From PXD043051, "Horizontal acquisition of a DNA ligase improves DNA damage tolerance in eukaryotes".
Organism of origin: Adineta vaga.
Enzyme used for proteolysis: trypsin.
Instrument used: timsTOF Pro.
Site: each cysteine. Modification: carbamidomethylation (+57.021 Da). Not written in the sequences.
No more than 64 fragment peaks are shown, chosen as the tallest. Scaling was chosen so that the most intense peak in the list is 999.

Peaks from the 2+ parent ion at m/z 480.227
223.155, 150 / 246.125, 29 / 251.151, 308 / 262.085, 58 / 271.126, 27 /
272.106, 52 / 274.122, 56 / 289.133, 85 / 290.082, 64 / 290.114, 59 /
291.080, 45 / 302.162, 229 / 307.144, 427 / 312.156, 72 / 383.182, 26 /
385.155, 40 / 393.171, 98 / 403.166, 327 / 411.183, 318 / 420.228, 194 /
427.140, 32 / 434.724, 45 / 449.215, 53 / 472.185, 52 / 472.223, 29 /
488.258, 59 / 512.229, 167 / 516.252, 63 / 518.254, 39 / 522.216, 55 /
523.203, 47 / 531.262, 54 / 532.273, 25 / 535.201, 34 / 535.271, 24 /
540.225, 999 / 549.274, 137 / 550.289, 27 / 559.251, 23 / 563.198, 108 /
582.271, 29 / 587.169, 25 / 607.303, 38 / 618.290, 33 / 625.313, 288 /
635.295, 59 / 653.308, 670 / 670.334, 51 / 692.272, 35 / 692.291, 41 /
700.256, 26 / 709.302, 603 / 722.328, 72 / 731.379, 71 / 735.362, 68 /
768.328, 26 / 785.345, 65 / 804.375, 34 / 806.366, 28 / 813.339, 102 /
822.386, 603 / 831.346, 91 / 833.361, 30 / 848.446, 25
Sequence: HLCEICK 0.60; else LHCEICK 0.10
Neutral mass: 958.439 Da
Annotation (top candidate): 540.23 b(4), 653.31 b(5), 709.30 y(5), 822.39 y(6), 307.14 y(2), 403.17 int(LCE), 411.18 b(3), 251.15 b(2), 625.31 a(5), 420.23 y(3), 512.23 a(4), 223.16 a(2), 549.27 y(4), 563.20 int(CEIC), 813.34 b(6), 393.17 b(3)-H2O, 289.13 y(2)-H2O, 785.35 a(6), 290.08 int(CE), 516.25 int(LCEI), 290.11 y(2)-NH3, 635.30 b(5)-H2O, 262.09 int(CE-CO), 274.12 int(LC), 522.22 b(4)-H2O, 531.26 y(4)-H2O, 385.16 int(LCE-H2O), 692.27 y(5)-NH3, 804.38 y(6)-H2O